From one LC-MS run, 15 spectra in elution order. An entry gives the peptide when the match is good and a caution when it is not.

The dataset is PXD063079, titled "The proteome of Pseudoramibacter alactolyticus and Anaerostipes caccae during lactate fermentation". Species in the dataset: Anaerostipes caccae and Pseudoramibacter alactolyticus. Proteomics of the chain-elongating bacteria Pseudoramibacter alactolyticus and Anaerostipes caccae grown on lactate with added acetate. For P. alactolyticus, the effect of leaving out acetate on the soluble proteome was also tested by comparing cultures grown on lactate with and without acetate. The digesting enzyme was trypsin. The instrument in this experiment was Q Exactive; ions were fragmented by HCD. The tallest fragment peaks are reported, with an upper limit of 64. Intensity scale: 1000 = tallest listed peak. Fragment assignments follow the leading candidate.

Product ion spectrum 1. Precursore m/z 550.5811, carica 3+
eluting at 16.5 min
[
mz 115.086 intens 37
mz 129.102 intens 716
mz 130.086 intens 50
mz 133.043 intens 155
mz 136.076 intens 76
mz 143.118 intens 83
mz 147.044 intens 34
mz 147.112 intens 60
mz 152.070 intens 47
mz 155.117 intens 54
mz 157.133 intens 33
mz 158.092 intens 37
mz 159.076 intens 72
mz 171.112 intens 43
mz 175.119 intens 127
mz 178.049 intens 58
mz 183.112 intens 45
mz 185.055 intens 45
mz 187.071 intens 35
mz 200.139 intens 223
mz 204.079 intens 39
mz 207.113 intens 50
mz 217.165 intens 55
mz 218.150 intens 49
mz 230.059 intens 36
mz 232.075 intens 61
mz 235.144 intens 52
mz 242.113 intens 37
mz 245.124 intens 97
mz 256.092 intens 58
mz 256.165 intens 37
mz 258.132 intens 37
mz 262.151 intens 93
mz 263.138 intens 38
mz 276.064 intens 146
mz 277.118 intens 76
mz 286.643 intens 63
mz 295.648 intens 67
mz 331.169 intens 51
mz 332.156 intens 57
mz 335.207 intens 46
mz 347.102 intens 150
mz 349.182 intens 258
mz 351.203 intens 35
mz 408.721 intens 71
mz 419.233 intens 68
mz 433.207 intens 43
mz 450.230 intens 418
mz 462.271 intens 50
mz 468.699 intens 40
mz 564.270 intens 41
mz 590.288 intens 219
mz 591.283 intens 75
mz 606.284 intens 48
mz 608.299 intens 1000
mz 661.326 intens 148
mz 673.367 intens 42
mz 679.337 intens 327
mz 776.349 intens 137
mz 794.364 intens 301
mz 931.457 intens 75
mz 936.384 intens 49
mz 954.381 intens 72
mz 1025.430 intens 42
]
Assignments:
  133.043 imm C(cam)
  136.076 imm Y
  158.092 y1-NH3
  159.076 internal GT
  175.119 y1
  183.112 b2-NH3
  187.071 internal DA
  200.139 b2
  204.079 internal AC(cam)-CO
  232.075 internal AC(cam)
  235.144 internal YV-CO
  245.124 y2-NH3
  262.151 y2
  263.138 internal YV
  276.064 internal C(cam)D
  295.648 y6-H2O++
  331.169 y3-H2O
  332.156 y3-NH3
  335.207 a3
  347.102 internal AC(cam)D
  349.182 y3
  433.207 y4-NH3
  450.230 y4
  462.271 b4
  468.699 y9-H2O++
  590.288 y6-H2O
  608.299 y6
  661.326 y7-H2O
  679.337 y7
  776.349 y8-H2O
  794.364 y8
  936.384 y9-H2O
  1025.430 y10
Proposed peptides:
* AKYVM(diox)AC(cam)DAGTTSSR, probable
Elemental formula: C65H108N20O26S2
Matched intensity: 67%

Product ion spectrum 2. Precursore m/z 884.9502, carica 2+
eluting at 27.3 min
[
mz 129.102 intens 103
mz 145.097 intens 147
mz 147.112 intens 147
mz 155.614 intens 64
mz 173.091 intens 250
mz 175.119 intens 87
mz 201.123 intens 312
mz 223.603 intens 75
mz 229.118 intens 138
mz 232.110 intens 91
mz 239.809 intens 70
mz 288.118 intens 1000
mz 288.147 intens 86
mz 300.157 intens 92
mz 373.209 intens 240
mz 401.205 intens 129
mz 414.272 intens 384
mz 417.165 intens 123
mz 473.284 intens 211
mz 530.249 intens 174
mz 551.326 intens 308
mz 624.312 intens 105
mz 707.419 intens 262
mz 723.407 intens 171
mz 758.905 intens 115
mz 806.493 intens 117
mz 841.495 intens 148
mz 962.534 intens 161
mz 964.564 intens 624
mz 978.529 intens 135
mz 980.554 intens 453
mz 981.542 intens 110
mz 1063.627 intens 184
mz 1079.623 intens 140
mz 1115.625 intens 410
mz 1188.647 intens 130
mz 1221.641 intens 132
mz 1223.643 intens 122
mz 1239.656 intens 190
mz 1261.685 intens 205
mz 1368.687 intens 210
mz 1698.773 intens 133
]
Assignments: -
Proposed peptides: unknown

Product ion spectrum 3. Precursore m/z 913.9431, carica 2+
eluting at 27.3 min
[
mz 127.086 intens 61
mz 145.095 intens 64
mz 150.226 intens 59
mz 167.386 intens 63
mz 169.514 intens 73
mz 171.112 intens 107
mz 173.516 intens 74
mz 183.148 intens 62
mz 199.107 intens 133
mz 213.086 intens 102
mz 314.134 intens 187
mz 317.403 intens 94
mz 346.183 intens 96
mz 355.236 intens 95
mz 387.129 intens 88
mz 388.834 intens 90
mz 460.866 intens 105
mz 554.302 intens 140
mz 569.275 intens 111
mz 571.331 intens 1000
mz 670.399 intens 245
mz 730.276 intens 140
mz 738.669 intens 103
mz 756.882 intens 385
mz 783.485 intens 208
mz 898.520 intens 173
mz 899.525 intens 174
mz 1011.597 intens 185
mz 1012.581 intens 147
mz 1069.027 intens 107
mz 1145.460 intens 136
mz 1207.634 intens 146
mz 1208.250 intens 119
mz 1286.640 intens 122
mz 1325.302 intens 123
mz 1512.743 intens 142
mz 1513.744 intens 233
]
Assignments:
  171.112 a2
  199.107 b2
  213.086 internal PD
  314.134 b3
  554.302 y5-NH3
  571.331 y5
  670.399 y6
  730.276 internal PEC(cam)DLD
  756.882 y13++
  783.485 y7
  898.520 y8
  899.525 y8 13C
  1011.597 y9
  1286.640 y11
  1512.743 y13
  1513.744 y13 13C
Proposed peptides:
* TPDPEC(cam)DLDIVPNKGR via the M+1 peak, secure
Elemental formula: C76H124N22O28S
Matched intensity: 65%

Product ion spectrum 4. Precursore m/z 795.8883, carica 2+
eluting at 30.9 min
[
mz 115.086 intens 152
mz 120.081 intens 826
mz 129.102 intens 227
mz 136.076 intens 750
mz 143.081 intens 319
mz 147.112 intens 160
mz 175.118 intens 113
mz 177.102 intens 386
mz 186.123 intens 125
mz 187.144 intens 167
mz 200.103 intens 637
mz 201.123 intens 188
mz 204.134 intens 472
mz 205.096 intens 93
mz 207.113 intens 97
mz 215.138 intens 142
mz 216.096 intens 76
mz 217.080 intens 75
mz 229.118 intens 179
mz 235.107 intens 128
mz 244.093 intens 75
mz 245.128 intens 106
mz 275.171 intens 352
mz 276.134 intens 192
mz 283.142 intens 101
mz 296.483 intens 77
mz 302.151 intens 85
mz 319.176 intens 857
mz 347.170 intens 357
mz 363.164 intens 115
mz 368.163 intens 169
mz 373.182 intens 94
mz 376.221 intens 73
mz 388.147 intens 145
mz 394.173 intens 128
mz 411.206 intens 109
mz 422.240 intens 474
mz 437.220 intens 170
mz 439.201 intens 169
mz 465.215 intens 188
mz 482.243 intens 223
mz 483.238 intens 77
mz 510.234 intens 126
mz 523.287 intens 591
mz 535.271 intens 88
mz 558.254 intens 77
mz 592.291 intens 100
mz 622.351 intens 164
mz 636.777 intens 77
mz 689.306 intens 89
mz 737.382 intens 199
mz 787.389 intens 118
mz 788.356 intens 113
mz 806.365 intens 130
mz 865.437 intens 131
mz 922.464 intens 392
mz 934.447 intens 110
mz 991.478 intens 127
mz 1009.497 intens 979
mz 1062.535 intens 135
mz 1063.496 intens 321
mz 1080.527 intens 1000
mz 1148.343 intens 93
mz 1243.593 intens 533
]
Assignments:
  115.086 a2
  120.081 imm F
  129.102 y1-H2O
  136.076 imm Y
  143.081 b2
  147.112 y1
  177.102 internal GF-CO
  186.123 y2-H2O
  200.103 b3
  201.123 internal VT
  204.134 y2
  205.096 internal GF
  207.113 internal YA-CO
  216.096 internal ASG
  235.107 internal YA
  244.093 internal QD
  275.171 y3
  276.134 internal AGF
  319.176 a4
  347.170 b4
  368.163 internal GFY
  388.147 internal SGQD
  422.240 y4
  510.234 b5
  523.287 y5
  622.351 y6
  737.382 y7
  865.437 y8
  922.464 y9
  991.478 y10-H2O
  1009.497 y10
  1063.496 y11-NH3
  1080.527 y11
  1243.593 y12
Proposed peptides:
* AAGFYASGQDVTFAGK via the M+1 peak, secure
Elemental formula: C72H104N18O23
Matched intensity: 77%

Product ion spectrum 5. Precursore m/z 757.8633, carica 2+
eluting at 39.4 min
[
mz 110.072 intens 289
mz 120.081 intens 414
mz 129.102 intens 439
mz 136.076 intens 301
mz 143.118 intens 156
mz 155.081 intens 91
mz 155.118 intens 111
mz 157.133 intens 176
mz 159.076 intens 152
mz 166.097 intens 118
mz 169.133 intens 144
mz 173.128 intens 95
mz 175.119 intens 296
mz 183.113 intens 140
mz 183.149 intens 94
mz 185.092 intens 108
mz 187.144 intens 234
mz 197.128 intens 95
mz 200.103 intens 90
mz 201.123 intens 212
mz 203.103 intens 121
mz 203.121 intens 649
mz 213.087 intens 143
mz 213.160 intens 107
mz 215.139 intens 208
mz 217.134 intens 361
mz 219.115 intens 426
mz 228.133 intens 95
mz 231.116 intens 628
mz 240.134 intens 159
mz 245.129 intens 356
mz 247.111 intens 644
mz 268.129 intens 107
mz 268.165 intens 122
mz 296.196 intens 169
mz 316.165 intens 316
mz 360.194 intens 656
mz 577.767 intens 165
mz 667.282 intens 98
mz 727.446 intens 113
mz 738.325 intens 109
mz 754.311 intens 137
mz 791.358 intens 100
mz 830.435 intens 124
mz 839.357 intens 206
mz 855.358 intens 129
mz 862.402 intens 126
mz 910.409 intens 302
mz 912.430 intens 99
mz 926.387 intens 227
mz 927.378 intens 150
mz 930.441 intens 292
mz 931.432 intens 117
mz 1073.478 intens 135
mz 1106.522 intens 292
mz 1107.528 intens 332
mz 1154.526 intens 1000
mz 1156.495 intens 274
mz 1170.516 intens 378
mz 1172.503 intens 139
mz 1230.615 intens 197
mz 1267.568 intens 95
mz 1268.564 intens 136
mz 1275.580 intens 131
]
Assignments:
  120.081 imm F
  175.119 y1
  183.113 b2-CH4SO
  219.115 a2
  247.111 b2
  296.196 b3-CH4SO
  316.165 internal PFA
  360.194 b3
  577.767 y12++
  738.325 y8
  839.357 y9
  910.409 y10
  1154.526 y12
Proposed peptides:
* M(ox)VIPFATSGSSGMGR via the M+1 peak, favoured
* MVIPFATSGSSGM(ox)GR via the M+1 peak, outside chance
The peaks do not settle the modification site.

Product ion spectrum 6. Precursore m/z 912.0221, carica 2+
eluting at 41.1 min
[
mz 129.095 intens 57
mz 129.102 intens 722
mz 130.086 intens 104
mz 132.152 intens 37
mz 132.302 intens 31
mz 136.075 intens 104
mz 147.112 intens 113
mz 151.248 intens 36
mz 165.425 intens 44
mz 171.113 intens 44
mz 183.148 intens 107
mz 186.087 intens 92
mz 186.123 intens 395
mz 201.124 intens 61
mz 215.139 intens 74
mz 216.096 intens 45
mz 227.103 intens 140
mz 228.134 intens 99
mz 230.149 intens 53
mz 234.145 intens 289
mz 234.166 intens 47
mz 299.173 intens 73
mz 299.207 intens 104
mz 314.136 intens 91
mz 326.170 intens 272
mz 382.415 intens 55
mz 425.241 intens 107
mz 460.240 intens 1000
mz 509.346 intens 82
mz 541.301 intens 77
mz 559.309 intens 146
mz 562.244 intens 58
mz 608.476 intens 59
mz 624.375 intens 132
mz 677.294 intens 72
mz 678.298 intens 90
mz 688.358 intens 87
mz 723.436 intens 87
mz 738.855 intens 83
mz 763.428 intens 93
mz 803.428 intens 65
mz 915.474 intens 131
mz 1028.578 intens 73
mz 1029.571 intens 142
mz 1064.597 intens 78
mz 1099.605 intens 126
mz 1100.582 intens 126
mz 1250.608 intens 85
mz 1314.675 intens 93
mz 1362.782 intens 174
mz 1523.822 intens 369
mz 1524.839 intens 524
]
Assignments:
  129.102 y1-H2O
  130.086 y1-NH3
  147.112 y1
  171.113 b2
  186.123 internal GK
  227.103 internal PE
  228.134 internal LN
  234.145 y2
  299.173 internal ALN
  299.207 b3
  314.136 internal PES
  326.170 internal PLD
  425.241 internal PLDV
  460.240 y4
  509.346 b5
  541.301 y5-H2O
  559.309 y5
  624.375 b6
  688.358 y6
  723.436 b7
  915.474 y8
  1028.578 y9
  1099.605 y10
  1362.782 b13
  1523.822 y14
Proposed peptides:
* IGKPLDVALNIEVPESK via the M+1 peak, secure
Elemental formula: C82H140N20O26
Matched intensity: 68%

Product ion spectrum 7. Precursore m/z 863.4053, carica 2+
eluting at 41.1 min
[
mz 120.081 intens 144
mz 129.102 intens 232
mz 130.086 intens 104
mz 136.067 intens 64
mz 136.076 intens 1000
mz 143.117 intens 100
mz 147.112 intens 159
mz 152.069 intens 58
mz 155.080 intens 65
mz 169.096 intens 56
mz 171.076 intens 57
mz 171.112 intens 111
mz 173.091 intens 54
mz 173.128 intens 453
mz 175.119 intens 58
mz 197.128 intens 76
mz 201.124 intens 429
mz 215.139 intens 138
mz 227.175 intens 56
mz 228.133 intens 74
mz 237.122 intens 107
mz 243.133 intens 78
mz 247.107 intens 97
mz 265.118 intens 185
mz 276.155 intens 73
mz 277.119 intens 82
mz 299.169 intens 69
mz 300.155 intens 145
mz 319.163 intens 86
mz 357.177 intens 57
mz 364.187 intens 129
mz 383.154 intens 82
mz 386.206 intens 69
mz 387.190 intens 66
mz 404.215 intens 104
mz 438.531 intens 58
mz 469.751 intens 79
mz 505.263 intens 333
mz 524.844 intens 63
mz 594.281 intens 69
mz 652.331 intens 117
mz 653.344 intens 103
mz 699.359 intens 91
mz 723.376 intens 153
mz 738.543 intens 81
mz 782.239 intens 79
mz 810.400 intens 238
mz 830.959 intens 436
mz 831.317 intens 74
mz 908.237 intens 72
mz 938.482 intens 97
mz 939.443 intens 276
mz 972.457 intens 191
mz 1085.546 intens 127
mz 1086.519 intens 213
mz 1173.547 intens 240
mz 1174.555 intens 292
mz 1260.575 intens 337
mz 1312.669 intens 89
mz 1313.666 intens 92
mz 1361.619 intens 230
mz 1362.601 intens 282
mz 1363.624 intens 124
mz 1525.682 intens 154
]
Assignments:
  120.081 imm F
  129.102 y1-H2O
  130.086 y1-NH3
  136.076 imm Y
  147.112 y1
  173.128 a2
  201.124 b2
  237.122 internal YT-CO
  247.107 internal YT-H2O
  265.118 internal YT
  276.155 y2
  277.119 internal FE
  364.187 b3
  386.206 y3-H2O
  387.190 y3-NH3
  404.215 y3
  505.263 y4
  652.331 y5
  810.400 y7
  939.443 y8
  1086.519 y9
  1173.547 y10
  1174.555 y10 13C
  1260.575 y11
  1361.619 y12
Proposed peptides:
* SLYTSSFESAFTQEK via the M+1 peak, secure
Elemental formula: C77H113N17O28
Matched intensity: 59%

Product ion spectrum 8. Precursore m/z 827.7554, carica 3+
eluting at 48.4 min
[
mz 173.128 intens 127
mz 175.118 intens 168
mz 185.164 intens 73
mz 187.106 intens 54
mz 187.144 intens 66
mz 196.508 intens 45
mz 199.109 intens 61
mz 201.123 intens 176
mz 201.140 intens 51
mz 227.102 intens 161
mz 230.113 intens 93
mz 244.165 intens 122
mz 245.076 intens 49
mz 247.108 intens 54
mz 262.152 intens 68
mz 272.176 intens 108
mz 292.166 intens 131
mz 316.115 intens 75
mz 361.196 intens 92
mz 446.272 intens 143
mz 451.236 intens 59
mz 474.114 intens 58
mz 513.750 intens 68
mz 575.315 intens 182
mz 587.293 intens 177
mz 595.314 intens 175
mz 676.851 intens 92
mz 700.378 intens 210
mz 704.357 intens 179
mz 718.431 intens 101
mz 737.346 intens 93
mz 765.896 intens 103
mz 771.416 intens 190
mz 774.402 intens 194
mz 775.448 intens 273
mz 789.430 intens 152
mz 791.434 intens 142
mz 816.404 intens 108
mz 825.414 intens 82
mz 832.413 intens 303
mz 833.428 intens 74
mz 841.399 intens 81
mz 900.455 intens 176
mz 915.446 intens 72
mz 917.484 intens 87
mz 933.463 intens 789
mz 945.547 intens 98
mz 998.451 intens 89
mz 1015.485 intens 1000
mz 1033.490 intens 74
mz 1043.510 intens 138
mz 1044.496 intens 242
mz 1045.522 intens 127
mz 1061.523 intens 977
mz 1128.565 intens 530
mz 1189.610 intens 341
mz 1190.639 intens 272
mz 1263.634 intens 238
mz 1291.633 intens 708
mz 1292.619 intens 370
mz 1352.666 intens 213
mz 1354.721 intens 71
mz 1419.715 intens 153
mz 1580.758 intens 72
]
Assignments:
  173.128 internal IS-CO
  175.118 y1
  199.109 internal PE-CO
  201.123 internal IS
  227.102 internal PE
  230.113 internal QT
  245.076 internal ED
  262.152 y2
  292.166 internal YK
  316.115 internal AED
  361.196 b3
  446.272 y4
  575.315 y5
  587.293 b5
  595.314 y10++
  676.851 y11++
  700.378 b6
  704.357 y6
  765.896 b13-NH3++
  771.416 b7
  774.402 b13++
  816.404 b14-NH3++
  832.413 y7
  900.455 b8
  915.446 y8-H2O
  933.463 y8
  998.451 b9-NH3
  1015.485 b9
  1043.510 y9-H2O
  1044.496 y9-NH3
  1061.523 y9
  1128.565 b10
  1189.610 y10
  1263.634 a11
  1291.633 b11
  1352.666 y11
  1419.715 b12
Proposed peptides:
* RGFPEIAEDLYKQTQEEAISR via the M+1 peak, secure
Elemental formula: C108H170N30O37
Matched intensity: 75%

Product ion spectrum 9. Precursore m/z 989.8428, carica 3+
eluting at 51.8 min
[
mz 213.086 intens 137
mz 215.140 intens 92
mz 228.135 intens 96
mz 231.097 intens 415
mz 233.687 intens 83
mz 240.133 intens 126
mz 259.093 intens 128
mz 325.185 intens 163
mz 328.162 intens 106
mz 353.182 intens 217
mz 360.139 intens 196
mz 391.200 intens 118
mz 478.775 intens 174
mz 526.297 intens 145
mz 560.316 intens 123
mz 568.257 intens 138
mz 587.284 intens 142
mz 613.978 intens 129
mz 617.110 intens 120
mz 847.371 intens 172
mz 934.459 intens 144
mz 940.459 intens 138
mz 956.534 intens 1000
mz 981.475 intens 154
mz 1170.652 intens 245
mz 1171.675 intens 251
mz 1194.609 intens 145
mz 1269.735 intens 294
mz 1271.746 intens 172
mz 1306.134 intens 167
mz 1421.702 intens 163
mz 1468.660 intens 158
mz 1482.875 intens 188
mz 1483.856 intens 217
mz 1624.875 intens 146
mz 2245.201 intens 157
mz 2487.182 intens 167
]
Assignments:
  213.086 b2-H2O
  215.140 internal TI
  228.135 internal NL
  231.097 b2
  259.093 internal EE
  360.139 b3
  391.200 internal IYN
  478.775 y8++
  956.534 y8
  1170.652 y10
  1269.735 y11
Proposed peptides:
* TEEEEFNTIYNLNVVTIPTNKPMIR via the M+2 peak, probable
Elemental formula: C131H209N33O43S
Matched intensity: 42%

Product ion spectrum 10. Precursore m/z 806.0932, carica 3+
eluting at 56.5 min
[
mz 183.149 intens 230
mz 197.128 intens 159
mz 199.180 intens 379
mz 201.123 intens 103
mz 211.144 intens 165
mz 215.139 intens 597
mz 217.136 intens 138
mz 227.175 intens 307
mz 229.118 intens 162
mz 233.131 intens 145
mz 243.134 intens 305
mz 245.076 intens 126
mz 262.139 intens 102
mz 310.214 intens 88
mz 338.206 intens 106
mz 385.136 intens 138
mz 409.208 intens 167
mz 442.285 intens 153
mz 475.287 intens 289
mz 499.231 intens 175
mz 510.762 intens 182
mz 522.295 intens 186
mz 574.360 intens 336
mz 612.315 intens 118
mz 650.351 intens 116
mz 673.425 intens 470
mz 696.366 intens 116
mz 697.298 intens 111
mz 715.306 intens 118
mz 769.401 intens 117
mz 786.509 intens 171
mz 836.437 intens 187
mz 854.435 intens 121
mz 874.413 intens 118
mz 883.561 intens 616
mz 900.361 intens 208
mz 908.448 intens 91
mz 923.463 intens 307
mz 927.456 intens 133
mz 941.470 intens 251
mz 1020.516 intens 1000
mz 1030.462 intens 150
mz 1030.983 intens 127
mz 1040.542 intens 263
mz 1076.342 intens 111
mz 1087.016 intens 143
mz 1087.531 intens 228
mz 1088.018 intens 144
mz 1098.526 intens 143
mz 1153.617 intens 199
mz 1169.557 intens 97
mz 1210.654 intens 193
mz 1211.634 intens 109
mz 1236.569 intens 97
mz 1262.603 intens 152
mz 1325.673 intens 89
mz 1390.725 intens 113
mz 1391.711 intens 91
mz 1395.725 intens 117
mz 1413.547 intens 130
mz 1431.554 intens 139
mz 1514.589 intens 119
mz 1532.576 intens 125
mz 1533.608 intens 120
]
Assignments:
  199.180 a2
  227.175 b2
  262.139 y2
  409.208 y3
  499.231 internal PSWQ
  510.762 y8++
  522.295 y4
  612.315 internal PSWQL
  650.351 y5
  836.437 y6
  854.435 b7
  923.463 y7
  941.470 b8
  1020.516 y8
  1040.542 b9
  1153.617 b10
  1210.654 b11
  1262.603 y11
  1395.725 b13
Proposed peptides:
* LIVFEHDSVLGNAPSWQLFDK via the M+1 peak, probable
Elemental formula: C113H167N27O32
Matched intensity: 37%

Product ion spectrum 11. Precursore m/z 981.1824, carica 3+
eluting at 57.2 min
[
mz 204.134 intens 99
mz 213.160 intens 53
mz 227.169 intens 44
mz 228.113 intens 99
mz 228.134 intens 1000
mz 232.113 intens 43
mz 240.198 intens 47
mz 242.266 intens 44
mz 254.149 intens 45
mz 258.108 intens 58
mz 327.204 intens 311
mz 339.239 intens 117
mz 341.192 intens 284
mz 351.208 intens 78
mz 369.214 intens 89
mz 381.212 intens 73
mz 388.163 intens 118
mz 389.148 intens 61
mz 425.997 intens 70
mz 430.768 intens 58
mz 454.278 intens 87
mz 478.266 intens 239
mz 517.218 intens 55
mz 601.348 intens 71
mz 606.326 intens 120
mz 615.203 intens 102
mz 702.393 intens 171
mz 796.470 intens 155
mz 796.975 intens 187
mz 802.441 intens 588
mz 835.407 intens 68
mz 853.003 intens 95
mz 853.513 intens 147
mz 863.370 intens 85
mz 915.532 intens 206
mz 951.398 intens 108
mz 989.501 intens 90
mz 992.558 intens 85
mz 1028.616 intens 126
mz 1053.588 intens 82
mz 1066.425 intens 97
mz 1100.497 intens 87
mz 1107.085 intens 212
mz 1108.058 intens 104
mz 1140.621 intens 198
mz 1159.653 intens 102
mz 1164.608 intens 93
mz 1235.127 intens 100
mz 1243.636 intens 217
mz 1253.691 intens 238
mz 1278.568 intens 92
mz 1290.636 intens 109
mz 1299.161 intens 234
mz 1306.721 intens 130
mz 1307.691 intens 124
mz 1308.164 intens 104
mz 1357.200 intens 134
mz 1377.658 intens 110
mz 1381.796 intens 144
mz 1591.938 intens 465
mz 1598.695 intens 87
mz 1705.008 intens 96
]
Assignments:
  204.134 y2
  213.160 internal IV
  228.134 b2
  327.204 b3
  339.239 internal PLK
  341.192 y3
  388.163 internal VQC(cam)
  389.148 internal C(cam)LD
  454.278 y4
  601.348 y5
  702.393 y6
  796.470 y14++
  796.975 y14++ 13C
  835.407 b14-H2O++
  853.003 y15++
  1053.588 y9
  1107.085 y19++
  1140.621 y10
  1235.127 b21-H2O++
  1243.636 y21++
  1253.691 y11
  1299.161 y22-NH3++
  1307.691 y22++
  1357.200 y23++
  1381.796 y12
  1591.938 y14
  1705.008 y15
Proposed peptides:
* NIVQC(cam)LDDYDIPLKLSHTITFIHGK via the M+1 peak, secure
Elemental formula: C133H210N34O39S
Matched intensity: 57%

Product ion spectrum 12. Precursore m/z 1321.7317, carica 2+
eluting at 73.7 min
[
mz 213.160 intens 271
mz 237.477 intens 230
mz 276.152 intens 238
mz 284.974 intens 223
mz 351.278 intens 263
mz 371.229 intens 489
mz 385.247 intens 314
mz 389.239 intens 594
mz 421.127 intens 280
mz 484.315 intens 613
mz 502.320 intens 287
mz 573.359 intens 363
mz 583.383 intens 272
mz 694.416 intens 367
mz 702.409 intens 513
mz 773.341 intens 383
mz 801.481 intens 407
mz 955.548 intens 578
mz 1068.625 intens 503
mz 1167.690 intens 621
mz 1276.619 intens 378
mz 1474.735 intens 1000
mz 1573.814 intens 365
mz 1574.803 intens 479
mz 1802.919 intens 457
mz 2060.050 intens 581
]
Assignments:
  213.160 b2
  276.152 y2
  371.229 b4
  389.239 y3
  484.315 b5
  502.320 y4
  573.359 y5
  583.383 b6
  694.416 b7-H2O
  702.409 y6
  801.481 y7
  955.548 b9
  1068.625 b10
  1167.690 b11
  1474.735 y13
  1573.814 y14
Proposed peptides:
* IVTGLVEKDLVGDC(cam)DLIVEAILEK via the M+1 peak, secure
Elemental formula: C117H201N27O39S
Matched intensity: 68%

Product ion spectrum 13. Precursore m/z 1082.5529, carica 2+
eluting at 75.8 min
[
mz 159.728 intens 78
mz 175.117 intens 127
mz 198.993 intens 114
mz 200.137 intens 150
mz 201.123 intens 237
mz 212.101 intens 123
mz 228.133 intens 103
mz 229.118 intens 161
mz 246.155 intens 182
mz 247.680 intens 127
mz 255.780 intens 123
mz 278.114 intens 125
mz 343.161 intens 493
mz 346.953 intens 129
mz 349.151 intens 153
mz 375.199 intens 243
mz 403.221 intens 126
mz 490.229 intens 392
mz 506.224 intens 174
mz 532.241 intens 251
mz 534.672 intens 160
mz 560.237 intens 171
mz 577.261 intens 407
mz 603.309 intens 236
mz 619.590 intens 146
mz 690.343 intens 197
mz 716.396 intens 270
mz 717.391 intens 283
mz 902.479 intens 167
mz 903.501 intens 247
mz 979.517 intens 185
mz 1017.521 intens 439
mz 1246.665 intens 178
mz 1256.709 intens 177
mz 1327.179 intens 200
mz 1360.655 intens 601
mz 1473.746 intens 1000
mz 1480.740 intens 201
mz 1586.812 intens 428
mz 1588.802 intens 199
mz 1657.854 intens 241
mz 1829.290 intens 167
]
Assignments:
  175.117 y1
  200.137 internal LN-CO
  201.123 a2
  228.133 internal LN
  229.118 b2
  246.155 y2
  278.114 internal NY
  343.161 b3
  349.151 internal NYA
  375.199 y3
  490.229 y4
  506.224 b4
  560.237 b5-NH3
  577.261 b5
  603.309 y5
  690.343 b6
  716.396 y6
  902.479 y8
  1017.521 y9
  1360.655 y12
  1473.746 y13
  1586.812 y14
  1657.854 y15
Proposed peptides:
* DLNYAIIDEVDSVLIDEAR via the M+1 peak, secure
Elemental formula: C94H151N23O35
Matched intensity: 68%

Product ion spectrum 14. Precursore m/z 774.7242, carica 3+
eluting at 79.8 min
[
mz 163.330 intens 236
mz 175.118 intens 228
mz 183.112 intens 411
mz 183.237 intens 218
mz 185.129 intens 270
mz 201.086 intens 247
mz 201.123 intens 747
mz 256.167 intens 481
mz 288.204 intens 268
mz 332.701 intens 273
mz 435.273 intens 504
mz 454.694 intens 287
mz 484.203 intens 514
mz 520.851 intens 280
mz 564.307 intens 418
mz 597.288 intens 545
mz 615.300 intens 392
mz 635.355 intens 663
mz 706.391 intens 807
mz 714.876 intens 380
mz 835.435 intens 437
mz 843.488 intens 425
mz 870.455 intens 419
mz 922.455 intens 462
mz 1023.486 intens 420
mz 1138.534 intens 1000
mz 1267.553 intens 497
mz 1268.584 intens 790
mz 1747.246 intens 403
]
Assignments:
  175.118 y1
  185.129 internal AL
  201.086 internal AE
  201.123 a2
  256.167 internal LAA
  288.204 y2
  435.273 y3
  484.203 b5-H2O
  564.307 y4
  597.288 b6-H2O
  615.300 b6
  635.355 y5
  706.391 y6
  835.435 y7
  870.455 b9
  922.455 y8
  1138.534 y10
Proposed peptides:
* EVSDALLAAIAEDTSEAAEFIR via the M+1 peak, secure
Elemental formula: C100H161N25O38
Matched intensity: 65%

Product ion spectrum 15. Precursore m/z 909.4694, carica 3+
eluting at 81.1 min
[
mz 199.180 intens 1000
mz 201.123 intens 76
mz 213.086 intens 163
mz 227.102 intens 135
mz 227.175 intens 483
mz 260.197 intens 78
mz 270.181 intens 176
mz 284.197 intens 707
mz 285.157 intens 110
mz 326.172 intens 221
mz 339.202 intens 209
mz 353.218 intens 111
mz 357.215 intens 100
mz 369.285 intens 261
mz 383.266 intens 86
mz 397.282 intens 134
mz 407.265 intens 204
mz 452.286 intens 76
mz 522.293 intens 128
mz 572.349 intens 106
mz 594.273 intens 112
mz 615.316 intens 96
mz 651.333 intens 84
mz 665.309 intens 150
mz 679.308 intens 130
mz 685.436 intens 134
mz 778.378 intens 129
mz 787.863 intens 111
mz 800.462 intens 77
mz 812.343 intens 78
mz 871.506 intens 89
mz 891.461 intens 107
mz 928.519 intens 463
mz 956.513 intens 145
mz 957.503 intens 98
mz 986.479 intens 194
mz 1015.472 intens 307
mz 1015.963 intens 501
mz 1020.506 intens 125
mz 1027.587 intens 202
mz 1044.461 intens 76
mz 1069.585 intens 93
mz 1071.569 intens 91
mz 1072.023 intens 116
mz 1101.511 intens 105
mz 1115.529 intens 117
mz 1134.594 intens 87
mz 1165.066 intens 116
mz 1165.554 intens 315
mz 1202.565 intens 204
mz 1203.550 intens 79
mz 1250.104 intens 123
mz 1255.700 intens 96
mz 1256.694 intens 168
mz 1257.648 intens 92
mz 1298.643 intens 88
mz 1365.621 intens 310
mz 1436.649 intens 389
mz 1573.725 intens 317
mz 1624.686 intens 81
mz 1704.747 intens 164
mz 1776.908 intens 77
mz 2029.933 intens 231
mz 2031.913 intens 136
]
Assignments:
  199.180 a2
  201.123 internal SL
  213.086 internal PD
  227.175 b2
  260.197 y2
  270.181 internal GIV
  284.197 b3
  326.172 y5++
  357.215 internal GIVS
  369.285 a4
  383.266 internal IGIV
  397.282 b4
  407.265 y3
  522.293 y4
  594.273 internal PDIMH
  651.333 y5
  665.309 internal PDIMHA
  986.479 y8
  1015.472 y17++
  1072.023 y18++
  1101.511 y9
  1115.529 y19++
  1165.066 y20++
  1202.565 y10
  1250.104 y22++
  1365.621 y11
  1436.649 y12
  1573.725 y13
  1704.747 y14
  2029.933 y17
Proposed peptides:
* LIGIVSLPDIMHAYTDSFTEDFLK via the M+1 peak, secure
Elemental formula: C126H193N27O38S
Matched intensity: 59%